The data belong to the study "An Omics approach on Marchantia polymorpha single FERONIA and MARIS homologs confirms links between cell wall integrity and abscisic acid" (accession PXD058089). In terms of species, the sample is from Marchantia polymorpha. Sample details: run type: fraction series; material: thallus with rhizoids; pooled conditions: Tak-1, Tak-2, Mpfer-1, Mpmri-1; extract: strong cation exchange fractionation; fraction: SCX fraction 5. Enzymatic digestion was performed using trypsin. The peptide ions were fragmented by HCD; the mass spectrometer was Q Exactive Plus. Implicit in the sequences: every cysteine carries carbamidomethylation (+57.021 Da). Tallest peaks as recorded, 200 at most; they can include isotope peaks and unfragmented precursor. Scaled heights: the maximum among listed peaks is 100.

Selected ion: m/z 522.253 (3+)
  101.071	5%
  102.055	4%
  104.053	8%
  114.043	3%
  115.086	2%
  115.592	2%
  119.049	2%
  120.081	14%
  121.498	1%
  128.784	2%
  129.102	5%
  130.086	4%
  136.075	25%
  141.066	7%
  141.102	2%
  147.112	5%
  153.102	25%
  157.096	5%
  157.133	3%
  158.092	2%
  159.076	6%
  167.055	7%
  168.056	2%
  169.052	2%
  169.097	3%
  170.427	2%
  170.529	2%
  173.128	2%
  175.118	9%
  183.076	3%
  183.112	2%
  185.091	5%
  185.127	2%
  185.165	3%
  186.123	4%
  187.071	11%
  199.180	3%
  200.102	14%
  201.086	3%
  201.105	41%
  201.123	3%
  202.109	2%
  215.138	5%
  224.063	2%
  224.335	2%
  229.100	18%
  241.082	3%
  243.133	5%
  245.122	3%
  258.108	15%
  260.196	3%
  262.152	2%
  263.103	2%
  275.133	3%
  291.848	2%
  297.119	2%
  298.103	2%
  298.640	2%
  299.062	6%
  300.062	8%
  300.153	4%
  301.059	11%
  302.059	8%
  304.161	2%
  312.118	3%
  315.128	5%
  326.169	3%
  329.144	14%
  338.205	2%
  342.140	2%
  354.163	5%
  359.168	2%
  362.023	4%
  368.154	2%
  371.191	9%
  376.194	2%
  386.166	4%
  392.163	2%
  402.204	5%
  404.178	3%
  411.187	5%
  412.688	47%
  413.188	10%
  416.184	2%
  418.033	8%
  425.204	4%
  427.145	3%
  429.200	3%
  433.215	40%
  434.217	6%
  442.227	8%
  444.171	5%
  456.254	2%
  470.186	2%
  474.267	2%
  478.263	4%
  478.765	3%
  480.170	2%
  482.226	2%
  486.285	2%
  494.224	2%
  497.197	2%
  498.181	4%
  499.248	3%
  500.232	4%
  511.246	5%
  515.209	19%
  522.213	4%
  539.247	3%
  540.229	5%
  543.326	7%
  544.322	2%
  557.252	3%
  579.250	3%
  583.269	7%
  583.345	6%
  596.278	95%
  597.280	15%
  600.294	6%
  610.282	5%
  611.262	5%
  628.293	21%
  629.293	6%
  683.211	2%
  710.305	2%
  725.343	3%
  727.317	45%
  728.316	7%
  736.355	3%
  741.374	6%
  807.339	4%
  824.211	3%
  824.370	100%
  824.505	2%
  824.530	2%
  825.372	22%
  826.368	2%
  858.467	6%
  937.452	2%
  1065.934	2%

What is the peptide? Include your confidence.
ADAQELIPMYGNSR (very strong)

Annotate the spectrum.
101.071 immonium Q, 102.055 immonium E, 104.053 immonium M, 136.075 immonium Y, 158.092 y1-NH3, 159.076 a2, 175.118 y1, 187.071 b2, 200.102 int(AQ), 201.105 int(PM-CO), 202.109 int(PM-CO) M+1, 215.138 int(EL-CO), 229.100 int(PM), 243.133 int(EL), 245.122 y2-NH3, 258.108 b3, 262.152 y2, 298.640 y5^2+, 315.128 int(DAQ), 329.144 int(AQE), 359.168 y3-NH3, 368.154 b4-H2O, 371.191 int(QEL), 376.194 y3, 386.166 b4, 392.163 int(PMY), 404.178 y7-NH3^2+, 412.688 y7^2+, 413.188 y7^2+ M+1, 416.184 y4-NH3, 433.215 y4, 434.217 y4 M+1, 442.227 int(AQEL), 444.171 int(DAQE), 497.197 b5-H2O, 498.181 b5-NH3, 515.209 b5, 579.250 y5-NH3, 596.278 y5, 597.280 y5 M+1, 600.294 a6, 610.282 b6-H2O, 611.262 b6-NH3, 628.293 b6, 629.293 b6 M+1, 727.317 y6, 728.316 y6 M+1, 741.374 b7, 807.339 y7-NH3, 824.370 y7, 825.372 y7 M+1, 826.368 y7 M+2, 937.452 y8